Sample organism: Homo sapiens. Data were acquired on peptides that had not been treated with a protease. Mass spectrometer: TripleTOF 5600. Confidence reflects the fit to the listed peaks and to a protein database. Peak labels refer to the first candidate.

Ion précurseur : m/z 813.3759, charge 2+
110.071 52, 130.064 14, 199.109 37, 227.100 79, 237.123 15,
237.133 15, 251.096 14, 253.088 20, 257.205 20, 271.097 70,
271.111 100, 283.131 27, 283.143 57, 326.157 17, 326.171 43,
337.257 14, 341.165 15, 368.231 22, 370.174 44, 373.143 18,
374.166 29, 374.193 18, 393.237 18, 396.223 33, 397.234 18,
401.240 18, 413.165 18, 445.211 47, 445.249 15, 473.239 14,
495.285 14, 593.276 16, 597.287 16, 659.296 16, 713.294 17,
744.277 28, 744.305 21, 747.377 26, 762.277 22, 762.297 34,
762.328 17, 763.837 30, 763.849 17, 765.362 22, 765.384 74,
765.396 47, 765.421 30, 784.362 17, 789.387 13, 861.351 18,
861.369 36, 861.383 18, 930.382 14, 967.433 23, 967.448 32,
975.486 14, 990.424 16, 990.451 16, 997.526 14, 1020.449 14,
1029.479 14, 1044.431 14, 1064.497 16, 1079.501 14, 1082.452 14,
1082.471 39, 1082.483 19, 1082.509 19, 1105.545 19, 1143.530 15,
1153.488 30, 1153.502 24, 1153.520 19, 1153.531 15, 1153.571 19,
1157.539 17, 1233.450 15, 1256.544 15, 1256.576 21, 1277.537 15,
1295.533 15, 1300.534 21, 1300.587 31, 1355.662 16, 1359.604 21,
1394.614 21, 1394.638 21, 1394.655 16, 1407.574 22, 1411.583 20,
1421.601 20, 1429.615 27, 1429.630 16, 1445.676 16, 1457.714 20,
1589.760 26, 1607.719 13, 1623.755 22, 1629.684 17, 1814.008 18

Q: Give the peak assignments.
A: y(3) +VHD at 370.174, y(7) at 765.384, y(9) +SD at 967.448, y(10) +D at 1082.471, y(11) +A at 1153.520, y(12) +F at 1300.587, y(13) +E at 1429.630, y(14)^2+ +P at 763.837, b(3) +VPE at 326.171, b(4) +F at 473.239, b(6) +AD at 659.296, b(8) +SD at 861.369, b(12) at 1256.576, b(13) +V at 1355.662, y(7)-H2O at 747.377, y(7)-H2O^2+ at 374.193, PANI internal at 396.223, PEFA internal at 445.211, immonium H at 110.071

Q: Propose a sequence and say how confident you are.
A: VPEFADSDPANIVHD [99%]

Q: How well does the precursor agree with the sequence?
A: That is an error of +0.2 ppm, since the calculated m/z is 813.3757.